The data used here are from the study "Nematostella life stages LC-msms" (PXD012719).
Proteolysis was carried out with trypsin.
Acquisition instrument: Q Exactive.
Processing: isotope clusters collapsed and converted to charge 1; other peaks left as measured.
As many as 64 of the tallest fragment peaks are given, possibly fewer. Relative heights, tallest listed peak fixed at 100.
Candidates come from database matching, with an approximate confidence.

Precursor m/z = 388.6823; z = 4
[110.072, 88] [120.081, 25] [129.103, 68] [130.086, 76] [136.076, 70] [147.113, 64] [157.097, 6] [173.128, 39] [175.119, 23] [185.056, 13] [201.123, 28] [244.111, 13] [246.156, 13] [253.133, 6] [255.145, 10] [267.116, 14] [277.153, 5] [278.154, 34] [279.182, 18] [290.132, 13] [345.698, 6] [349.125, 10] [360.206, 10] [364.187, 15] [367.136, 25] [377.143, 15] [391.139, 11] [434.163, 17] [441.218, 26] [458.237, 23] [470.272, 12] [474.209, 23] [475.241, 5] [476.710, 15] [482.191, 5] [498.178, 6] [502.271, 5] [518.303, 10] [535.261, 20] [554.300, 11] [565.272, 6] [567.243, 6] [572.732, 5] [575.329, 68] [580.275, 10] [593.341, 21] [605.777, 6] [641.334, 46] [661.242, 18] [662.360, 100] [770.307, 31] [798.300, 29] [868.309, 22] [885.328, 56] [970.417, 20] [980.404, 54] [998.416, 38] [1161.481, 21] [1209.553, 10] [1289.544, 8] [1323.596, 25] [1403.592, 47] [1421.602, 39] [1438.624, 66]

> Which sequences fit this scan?
  IDNHMYHSLYMK [0.99]

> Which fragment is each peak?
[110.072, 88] [H immonium] [120.081, 25] [n/a] [129.103, 68] [y1-H2O] [130.086, 76] [y1-NH3] [136.076, 70] [Y immonium] [147.113, 64] [y1] [157.097, 6] [n/a] [173.128, 39] [n/a] [175.119, 23] [n/a] [185.056, 13] [n/a] [201.123, 28] [a2] [244.111, 13] [n/a] [246.156, 13] [n/a] [253.133, 6] [n/a] [255.145, 10] [n/a] [267.116, 14] [n/a] [277.153, 5] [internal LY] [278.154, 34] [y2] [279.182, 18] [n/a] [290.132, 13] [n/a] [345.698, 6] [n/a] [349.125, 10] [n/a] [360.206, 10] [n/a] [364.187, 15] [internal SLY] [367.136, 25] [internal DNH] [377.143, 15] [n/a] [391.139, 11] [n/a] [434.163, 17] [n/a] [441.218, 26] [y3] [458.237, 23] [n/a] [470.272, 12] [n/a] [474.209, 23] [n/a] [475.241, 5] [n/a] [476.710, 15] [n/a] [482.191, 5] [n/a] [498.178, 6] [internal DNHM] [502.271, 5] [n/a] [518.303, 10] [n/a] [535.261, 20] [n/a] [554.300, 11] [y4] [565.272, 6] [n/a] [567.243, 6] [n/a] [572.732, 5] [n/a] [575.329, 68] [n/a] [580.275, 10] [n/a] [593.341, 21] [n/a] [605.777, 6] [n/a] [641.334, 46] [y5] [661.242, 18] [n/a] [662.360, 100] [n/a] [770.307, 31] [n/a] [798.300, 29] [n/a] [868.309, 22] [n/a] [885.328, 56] [n/a] [970.417, 20] [a8] [980.404, 54] [b8-H2O] [998.416, 38] [b8] [1161.481, 21] [n/a] [1209.553, 10] [y9] [1289.544, 8] [n/a] [1323.596, 25] [y10] [1403.592, 47] [n/a] [1421.602, 39] [y11-NH3] [1438.624, 66] [y11]

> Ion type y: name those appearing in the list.
y1, y2, y3, y4, y5, y9, y10 and y11.

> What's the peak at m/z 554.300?
m/z 554.300 is labelled y4, which refers to the last 4 residues (LYMK), charge 1+.

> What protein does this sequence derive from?
Ribosomal protein L19 (NEMVEDRAFT_v1g248539, A7T1P0), residues 115 to 126.

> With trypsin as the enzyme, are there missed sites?
Missed cleavages: none.